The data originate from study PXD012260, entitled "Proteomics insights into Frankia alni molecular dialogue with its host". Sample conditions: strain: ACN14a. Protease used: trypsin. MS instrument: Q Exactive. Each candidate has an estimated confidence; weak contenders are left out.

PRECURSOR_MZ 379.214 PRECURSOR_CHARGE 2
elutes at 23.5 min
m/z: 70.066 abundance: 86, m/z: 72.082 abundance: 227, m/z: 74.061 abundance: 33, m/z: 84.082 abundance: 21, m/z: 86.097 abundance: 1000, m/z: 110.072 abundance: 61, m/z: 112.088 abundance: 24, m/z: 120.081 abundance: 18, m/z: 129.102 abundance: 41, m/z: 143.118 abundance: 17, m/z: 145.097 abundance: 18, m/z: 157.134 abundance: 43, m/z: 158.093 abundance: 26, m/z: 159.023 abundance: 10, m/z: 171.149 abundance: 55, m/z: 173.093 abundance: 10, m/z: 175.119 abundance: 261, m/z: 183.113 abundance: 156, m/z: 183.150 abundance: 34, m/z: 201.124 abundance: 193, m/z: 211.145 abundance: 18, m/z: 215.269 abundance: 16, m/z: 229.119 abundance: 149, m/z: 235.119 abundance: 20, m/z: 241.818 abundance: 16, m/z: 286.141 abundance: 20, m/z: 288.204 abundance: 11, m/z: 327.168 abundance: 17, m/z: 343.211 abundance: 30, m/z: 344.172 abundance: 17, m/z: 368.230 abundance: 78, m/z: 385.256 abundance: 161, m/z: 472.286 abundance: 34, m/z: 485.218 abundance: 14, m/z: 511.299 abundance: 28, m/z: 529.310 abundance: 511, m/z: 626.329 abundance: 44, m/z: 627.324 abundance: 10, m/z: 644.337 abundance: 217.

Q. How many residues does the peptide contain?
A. Its length is 7 residues.

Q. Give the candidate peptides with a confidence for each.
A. LDGSPLR (prob. 0.99)

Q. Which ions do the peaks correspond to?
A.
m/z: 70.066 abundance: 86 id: immonium P, m/z: 72.082 abundance: 227 id: ?, m/z: 74.061 abundance: 33 id: ?, m/z: 84.082 abundance: 21 id: ?, m/z: 86.097 abundance: 1000 id: immonium L/I, m/z: 110.072 abundance: 61 id: ?, m/z: 112.088 abundance: 24 id: immonium R-NH3, m/z: 120.081 abundance: 18 id: ?, m/z: 129.102 abundance: 41 id: ?, m/z: 143.118 abundance: 17 id: ?, m/z: 145.097 abundance: 18 id: ?, m/z: 157.134 abundance: 43 id: ?, m/z: 158.093 abundance: 26 id: y1-NH3, m/z: 159.023 abundance: 10 id: ?, m/z: 171.149 abundance: 55 id: ?, m/z: 173.093 abundance: 10 id: ?, m/z: 175.119 abundance: 261 id: y1, m/z: 183.113 abundance: 156 id: ?, m/z: 183.150 abundance: 34 id: int(PL-CO), m/z: 201.124 abundance: 193 id: a2, m/z: 211.145 abundance: 18 id: int(PL), m/z: 215.269 abundance: 16 id: ?, m/z: 229.119 abundance: 149 id: b2, m/z: 235.119 abundance: 20 id: ?, m/z: 241.818 abundance: 16 id: ?, m/z: 286.141 abundance: 20 id: b3, m/z: 288.204 abundance: 11 id: y2, m/z: 327.168 abundance: 17 id: ?, m/z: 343.211 abundance: 30 id: ?, m/z: 344.172 abundance: 17 id: ?, m/z: 368.230 abundance: 78 id: y3-NH3, m/z: 385.256 abundance: 161 id: y3, m/z: 472.286 abundance: 34 id: y4, m/z: 485.218 abundance: 14 id: ?, m/z: 511.299 abundance: 28 id: y5-H2O, m/z: 529.310 abundance: 511 id: y5, m/z: 626.329 abundance: 44 id: y6-H2O, m/z: 627.324 abundance: 10 id: ?, m/z: 644.337 abundance: 217 id: y6.

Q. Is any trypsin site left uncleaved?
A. Zero.

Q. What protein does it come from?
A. CysQ protein homolog (FRAAL2107, Q0RNY0), residues 238 to 244.